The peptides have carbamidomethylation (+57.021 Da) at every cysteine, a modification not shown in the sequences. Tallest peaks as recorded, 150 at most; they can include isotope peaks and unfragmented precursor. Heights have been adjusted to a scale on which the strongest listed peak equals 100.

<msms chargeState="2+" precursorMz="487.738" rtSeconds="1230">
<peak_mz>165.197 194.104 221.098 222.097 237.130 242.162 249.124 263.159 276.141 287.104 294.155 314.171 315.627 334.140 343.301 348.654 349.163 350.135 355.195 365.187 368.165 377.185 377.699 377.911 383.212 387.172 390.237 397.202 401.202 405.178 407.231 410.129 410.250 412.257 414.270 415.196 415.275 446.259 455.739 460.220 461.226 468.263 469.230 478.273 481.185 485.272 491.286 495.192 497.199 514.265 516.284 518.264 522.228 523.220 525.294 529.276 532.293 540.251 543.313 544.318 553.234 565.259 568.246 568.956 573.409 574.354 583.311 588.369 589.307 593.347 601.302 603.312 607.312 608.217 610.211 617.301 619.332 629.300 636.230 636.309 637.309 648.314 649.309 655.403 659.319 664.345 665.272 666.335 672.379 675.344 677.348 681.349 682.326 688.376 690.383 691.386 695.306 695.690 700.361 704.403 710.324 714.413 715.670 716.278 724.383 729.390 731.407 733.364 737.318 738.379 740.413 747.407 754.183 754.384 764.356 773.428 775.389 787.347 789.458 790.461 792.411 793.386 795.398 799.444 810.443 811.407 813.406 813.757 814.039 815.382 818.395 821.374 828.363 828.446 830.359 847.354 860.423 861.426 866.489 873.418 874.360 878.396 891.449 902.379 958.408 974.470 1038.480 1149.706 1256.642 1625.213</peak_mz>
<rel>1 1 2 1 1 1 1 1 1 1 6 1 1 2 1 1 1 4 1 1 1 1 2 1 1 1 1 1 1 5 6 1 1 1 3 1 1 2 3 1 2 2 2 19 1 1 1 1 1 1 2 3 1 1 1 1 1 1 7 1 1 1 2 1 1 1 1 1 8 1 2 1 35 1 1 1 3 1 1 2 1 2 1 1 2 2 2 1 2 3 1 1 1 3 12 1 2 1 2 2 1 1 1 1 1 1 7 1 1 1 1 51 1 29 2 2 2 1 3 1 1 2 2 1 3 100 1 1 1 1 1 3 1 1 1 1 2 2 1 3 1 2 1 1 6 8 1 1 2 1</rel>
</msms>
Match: YGFEAIM[+15.9949]K
Estimated confidence: 0.50
Alternatives: YGFEALM[+15.9949]K (0.50)
Leucine and isoleucine cannot be told apart here.
Fragment assignments, assuming the first: 811.41 is y7+; 747.41 is y7-CH4SO+; 607.31 is y5+; 754.38 is y6+; 478.27 is y4+; 690.38 is y6-CH4SO+; 974.47 is prec+; 589.31 is y5-H2O+; 543.31 is y5-CH4SO+; 407.23 is y3+; 294.16 is y2+; 405.18 is int GFEA; 455.74 is prec-CH4SO++; 414.27 is y4-CH4SO+; 793.39 is y7-H2O+; 377.70 is y6++; 334.14 is int GFE; 568.25 is b5+; 368.17 is b3+; 540.25 is a5+; 828.36 is b7+; 397.20 is y7-H2O++; 497.20 is b4+; 415.28 is y4-CH4SO+ M+1; 314.17 is int EAI; 276.14 is y2-H2O+; 691.39 is y6-CH4SO+ M+1; 544.32 is y5-CH4SO+ M+1

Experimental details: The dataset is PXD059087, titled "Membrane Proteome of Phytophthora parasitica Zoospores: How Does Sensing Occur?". Biological source: Phytophthora nicotianae. Recorded for this sample: material: zoospore flagella membrane fraction; time: zoospore stage; medium: V8 liquid medium, then 2% water agar for 7 days, zoospores released in water; extract: membrane-enriched (Mem-PER), SDS-PAGE gel band in-gel tryptic digest. Proteolysis: trypsin. Data acquired on timsTOF Pro.